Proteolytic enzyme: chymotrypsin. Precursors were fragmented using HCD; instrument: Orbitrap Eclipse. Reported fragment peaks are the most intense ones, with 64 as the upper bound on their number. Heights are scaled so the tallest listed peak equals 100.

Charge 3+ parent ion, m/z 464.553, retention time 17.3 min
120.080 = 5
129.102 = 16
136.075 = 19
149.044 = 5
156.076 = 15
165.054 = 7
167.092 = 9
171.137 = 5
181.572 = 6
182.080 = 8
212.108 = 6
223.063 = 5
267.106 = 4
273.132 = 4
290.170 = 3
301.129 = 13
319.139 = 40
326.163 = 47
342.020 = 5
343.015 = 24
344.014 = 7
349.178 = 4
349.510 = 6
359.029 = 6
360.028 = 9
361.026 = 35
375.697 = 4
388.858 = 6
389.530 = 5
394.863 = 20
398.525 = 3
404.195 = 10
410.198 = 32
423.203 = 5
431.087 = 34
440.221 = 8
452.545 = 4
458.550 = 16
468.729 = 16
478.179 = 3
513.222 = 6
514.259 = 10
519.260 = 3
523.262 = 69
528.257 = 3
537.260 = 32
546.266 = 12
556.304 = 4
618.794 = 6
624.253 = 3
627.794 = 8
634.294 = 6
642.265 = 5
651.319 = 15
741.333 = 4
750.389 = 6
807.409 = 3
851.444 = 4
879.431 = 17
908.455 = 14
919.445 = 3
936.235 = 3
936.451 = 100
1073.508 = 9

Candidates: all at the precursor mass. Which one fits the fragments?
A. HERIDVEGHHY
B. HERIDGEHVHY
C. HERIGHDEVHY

Pick A, HERIDVEGHHY.

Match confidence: secure, 99%
Fragment assignments:
936.451,b8
326.163,b5²⁺
319.139,y2
537.260,b9²⁺
136.075,immonium Y
879.431,b7
458.550,prec-H2O³⁺
468.729,b8²⁺
651.319,b5
908.455,a8
301.129,y2-H2O
514.259,internal ERID
1073.508,b9
440.221,b7²⁺
627.794,y10²⁺
182.080,y1
750.389,b6
212.108,b3²⁺
634.294,b5-NH3
618.794,y10-H2O²⁺
513.222,y4
423.203,b3
642.265,y5
741.333,y6
267.106,b2
375.697,b6²⁺
528.257,b9-H2O²⁺
624.253,y5-H2O
519.260,b4-NH3